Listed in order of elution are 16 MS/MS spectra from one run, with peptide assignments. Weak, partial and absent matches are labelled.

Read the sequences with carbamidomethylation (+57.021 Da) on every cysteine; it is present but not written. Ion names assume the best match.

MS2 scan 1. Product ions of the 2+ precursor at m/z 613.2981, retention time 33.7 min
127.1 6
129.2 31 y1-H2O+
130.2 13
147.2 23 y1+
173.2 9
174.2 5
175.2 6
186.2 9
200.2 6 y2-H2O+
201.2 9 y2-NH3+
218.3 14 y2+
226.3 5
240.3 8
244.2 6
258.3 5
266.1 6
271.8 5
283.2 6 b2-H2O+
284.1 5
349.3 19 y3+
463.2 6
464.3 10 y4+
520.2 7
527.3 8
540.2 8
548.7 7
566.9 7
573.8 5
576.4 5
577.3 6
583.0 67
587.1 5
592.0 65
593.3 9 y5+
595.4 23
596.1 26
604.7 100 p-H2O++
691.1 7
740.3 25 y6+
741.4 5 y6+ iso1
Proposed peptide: EK[Carbamyl]GKFEDMAK, moderate, 75%

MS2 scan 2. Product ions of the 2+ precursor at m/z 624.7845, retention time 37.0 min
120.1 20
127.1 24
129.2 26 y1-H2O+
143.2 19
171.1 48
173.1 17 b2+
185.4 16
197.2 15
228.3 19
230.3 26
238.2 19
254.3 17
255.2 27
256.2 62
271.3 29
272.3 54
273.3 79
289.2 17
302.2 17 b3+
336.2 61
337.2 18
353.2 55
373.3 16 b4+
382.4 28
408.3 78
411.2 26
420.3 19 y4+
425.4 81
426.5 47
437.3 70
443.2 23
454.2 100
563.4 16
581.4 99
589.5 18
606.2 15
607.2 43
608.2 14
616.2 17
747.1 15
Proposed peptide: DGEAEEVVTN[Deamidated]GK, low, 45%

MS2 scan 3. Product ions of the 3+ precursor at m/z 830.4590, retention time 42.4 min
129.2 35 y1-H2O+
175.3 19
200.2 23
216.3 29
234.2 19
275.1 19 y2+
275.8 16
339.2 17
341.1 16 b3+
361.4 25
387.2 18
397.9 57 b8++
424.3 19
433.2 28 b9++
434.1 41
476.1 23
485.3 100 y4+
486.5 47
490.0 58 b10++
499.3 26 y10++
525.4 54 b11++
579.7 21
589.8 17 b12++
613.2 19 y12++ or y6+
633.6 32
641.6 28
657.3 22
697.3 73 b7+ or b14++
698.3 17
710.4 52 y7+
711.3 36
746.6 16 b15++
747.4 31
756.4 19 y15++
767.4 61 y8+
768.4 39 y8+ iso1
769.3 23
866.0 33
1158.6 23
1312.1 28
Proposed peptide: SPRPTSAPAIAQSQVTEGPGAPIKK as its M+1 isotope, moderate, 80% or SPRPTSAPAIAQ[Deamidated]SQVTEGPGAPIKK, very low, 5%
The 1 Da shift has two readings: isotope or deamidation.

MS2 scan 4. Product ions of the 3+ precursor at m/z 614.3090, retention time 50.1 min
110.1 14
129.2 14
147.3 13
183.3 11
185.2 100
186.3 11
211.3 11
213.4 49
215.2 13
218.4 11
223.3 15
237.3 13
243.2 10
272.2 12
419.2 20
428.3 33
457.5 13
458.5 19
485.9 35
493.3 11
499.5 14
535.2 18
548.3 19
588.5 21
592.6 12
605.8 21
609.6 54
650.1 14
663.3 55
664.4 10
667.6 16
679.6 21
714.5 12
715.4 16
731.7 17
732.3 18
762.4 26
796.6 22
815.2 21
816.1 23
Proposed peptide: unassigned

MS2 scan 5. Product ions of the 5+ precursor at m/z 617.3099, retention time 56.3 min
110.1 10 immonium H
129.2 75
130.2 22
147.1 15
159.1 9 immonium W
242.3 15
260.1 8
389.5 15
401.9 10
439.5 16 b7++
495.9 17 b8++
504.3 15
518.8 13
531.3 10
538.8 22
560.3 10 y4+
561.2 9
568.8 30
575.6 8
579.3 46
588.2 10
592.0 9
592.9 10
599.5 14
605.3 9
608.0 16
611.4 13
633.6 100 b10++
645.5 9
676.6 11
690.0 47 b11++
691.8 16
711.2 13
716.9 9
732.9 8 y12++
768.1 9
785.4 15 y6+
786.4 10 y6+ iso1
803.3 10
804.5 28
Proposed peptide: NRPSHVWLCDLPAASLNDHLPQHTFR as its M+1 isotope, moderate, 75% or KICDIAAELARNLIDEDGNNQWPEGLK, very low, 5%

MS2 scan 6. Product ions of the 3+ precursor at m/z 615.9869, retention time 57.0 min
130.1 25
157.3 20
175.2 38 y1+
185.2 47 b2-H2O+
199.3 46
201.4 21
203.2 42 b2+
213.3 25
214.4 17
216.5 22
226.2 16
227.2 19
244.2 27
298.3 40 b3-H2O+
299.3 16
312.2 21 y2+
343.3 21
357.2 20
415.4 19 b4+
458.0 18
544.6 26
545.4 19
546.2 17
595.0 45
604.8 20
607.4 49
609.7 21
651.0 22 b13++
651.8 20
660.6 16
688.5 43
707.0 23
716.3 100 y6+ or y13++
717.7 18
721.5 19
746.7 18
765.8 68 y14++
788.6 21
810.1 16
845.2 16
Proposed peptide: TTIVEN[Deamidated]VGSVEGLAYHR, high, 85%
Modifications: deamidation on N6; Precursor mass error: +6.5 ppm

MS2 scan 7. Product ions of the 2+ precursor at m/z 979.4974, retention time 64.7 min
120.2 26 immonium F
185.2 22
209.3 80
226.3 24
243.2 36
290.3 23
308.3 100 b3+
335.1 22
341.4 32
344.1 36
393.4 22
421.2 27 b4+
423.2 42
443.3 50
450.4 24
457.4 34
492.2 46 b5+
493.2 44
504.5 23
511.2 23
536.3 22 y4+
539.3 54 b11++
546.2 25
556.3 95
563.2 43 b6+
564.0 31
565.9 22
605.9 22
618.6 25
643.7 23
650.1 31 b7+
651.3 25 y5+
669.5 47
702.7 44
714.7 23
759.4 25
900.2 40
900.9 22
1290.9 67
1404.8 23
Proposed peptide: AHVLAASVEQATEN[Deamidated]FLEK, high, 85% or AHVLAASVEQ[Deamidated]ATENFLEK, very low, 5%
Too few site-determining ions to place the modification firmly.
Modifications: deamidation on N14; Precursor mass error: +0.5 ppm

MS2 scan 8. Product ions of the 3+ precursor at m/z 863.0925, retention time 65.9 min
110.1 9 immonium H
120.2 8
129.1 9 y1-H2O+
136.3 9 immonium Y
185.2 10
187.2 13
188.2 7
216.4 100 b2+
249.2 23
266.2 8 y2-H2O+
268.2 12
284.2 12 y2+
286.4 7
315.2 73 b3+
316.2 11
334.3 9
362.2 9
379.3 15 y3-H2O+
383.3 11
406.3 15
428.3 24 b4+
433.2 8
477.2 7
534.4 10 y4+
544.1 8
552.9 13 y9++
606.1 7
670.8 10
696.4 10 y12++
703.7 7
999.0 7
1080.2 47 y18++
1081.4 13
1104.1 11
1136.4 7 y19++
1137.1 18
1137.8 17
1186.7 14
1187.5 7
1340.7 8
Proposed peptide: TNVLYELAQYASEPSEQEHLHK as its M+1 isotope, moderate, 75% or TNVLYELAQ[Deamidated]YASEPSEQEHLHK, very low, 10%
The 1 Da shift has two readings: isotope or deamidation.

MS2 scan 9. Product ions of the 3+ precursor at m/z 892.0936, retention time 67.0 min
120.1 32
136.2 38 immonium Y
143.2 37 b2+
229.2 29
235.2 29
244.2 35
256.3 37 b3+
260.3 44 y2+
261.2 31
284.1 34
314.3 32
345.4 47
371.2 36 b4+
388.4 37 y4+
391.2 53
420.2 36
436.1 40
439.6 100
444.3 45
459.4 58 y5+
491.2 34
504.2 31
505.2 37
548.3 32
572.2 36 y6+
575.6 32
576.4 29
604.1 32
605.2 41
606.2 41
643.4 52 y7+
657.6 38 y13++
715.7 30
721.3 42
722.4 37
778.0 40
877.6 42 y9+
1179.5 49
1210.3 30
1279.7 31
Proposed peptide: AALDCCVVDVQEYSADPHAIAGALK as its M+1 isotope, moderate, 80% or AALDCCVVDVQ[Deamidated]EYSADPHAIAGALK, very low, 5%
The 1 Da shift has two readings: isotope or deamidation.

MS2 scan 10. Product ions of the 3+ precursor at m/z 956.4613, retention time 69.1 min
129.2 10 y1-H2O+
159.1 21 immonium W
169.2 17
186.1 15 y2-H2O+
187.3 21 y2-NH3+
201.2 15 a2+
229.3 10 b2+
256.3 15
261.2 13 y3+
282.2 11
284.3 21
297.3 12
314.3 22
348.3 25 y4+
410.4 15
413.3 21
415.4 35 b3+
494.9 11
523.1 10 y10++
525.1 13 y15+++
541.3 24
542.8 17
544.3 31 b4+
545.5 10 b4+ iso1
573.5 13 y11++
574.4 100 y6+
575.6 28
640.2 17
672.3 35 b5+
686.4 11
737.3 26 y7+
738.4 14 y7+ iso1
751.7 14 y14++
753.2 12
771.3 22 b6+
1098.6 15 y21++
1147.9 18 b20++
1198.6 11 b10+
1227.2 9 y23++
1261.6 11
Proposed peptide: MPWEQVQGQ[Deamidated]LPALQDTGHLYPESGGK, very low, 30% or MPWEQVQ[Deamidated]GQLPALQDTGHLYPESGGK, very low, 20% or MPWEQVQGQLPALQ[Deamidated]DTGHLYPESGGK, very low, 20%
Too few site-determining ions to place the modification firmly.

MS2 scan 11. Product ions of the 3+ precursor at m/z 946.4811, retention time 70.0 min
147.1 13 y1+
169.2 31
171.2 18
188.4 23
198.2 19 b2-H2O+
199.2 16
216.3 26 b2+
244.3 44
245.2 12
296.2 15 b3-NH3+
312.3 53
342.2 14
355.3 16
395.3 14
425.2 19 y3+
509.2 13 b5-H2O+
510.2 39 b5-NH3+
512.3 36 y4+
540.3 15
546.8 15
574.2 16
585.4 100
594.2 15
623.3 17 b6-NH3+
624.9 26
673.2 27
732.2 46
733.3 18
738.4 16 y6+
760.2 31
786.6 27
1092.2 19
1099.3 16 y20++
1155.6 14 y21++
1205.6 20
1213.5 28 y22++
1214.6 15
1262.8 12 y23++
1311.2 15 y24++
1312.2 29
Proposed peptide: QSPVDIDTATAQHDPALQPLLISYDK as its M+1 isotope, moderate, 65% or QSPVDIDTATAQHDPALQ[Deamidated]PLLISYDK, very low, 10% or QSPVDIDTATAQ[Deamidated]HDPALQPLLISYDK, very low, 5% or Q[Deamidated]SPVDIDTATAQHDPALQPLLISYDK, very low, 5%

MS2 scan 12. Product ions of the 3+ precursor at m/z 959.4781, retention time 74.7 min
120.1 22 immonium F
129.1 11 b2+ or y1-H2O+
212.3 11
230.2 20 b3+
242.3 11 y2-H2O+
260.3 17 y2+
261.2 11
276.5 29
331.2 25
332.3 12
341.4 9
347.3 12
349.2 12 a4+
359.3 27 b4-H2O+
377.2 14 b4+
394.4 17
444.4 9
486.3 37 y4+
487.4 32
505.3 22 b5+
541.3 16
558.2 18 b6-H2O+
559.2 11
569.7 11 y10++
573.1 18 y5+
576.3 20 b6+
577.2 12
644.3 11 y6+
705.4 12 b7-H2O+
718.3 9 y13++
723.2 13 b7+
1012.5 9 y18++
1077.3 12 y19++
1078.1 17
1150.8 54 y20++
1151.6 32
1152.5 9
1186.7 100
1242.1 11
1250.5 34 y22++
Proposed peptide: AGTFQAFEQFGQQLLAHGHYASPEIK as its M+1 isotope, low, 55% or AGTFQAFEQFGQQ[Deamidated]LLAHGHYASPEIK, very low, 15% or AGTFQAFEQFGQ[Deamidated]QLLAHGHYASPEIK, very low, 10% or AGTFQAFEQ[Deamidated]FGQQLLAHGHYASPEIK, very low, 10%

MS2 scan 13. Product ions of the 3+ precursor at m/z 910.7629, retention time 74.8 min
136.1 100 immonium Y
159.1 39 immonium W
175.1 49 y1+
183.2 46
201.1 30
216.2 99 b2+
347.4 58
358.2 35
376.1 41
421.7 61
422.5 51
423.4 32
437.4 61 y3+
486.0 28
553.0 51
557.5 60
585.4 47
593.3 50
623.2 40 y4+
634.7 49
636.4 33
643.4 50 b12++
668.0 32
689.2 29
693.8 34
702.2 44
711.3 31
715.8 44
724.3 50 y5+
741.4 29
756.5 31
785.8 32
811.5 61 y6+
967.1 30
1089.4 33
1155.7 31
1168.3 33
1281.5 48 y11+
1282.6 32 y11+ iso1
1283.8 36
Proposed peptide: SQVGYHQVGVETYGGGIWSTWFDR as its M+1 isotope, moderate, 80% or SQVGYHQ[Deamidated]VGVETYGGGIWSTWFDR, very low, 5%
The 1 Da shift has two readings: isotope or deamidation.

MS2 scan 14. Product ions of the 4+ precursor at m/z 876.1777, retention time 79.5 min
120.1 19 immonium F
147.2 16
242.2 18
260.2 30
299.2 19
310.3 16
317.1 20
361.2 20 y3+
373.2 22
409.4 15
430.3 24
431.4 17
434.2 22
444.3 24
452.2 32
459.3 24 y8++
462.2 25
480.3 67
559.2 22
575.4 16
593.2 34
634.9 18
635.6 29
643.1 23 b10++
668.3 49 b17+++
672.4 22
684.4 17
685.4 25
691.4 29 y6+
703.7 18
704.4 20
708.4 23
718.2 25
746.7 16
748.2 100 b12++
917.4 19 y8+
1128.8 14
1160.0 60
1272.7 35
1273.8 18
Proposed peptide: RYPLEDHPEFPLPPDVVFFCQPEGCLSVR as its M+1 isotope, moderate, 65%

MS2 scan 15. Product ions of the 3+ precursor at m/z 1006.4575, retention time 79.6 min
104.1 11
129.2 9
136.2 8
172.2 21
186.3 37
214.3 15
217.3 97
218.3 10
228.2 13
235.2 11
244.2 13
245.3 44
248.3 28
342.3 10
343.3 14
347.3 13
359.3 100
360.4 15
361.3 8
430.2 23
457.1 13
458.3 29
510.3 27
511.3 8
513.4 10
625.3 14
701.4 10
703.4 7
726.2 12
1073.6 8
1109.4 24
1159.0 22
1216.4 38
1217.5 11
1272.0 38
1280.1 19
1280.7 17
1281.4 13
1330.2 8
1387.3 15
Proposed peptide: no reliable match

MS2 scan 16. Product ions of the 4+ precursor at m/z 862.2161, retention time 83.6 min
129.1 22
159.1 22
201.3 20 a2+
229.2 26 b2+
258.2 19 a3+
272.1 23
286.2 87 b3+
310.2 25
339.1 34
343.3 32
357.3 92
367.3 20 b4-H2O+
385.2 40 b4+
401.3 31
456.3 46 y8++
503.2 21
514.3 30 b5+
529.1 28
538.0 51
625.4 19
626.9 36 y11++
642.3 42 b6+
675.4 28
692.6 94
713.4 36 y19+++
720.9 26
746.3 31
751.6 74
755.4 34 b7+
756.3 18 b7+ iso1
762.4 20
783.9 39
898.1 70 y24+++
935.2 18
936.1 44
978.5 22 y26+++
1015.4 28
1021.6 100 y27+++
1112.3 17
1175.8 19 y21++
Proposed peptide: IDGVEQLNNILVIGMTN[Deamidated]RPDLIDEALLRPGR, very low, 20% or IDGVEQLNN[Deamidated]ILVIGMTNRPDLIDEALLRPGR, very low, 5% or IDGVEQLN[Deamidated]NILVIGMTNRPDLIDEALLRPGR, very low, 5%
Too few site-determining ions to place the modification firmly.

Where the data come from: In terms of species, the sample is from Mus musculus. For digestion, trypsin was used. Acquisition details: instrument Orbitrap Fusion Lumos, fragmentation HCD. Expect fragment mass errors of up to 0.5 m/z.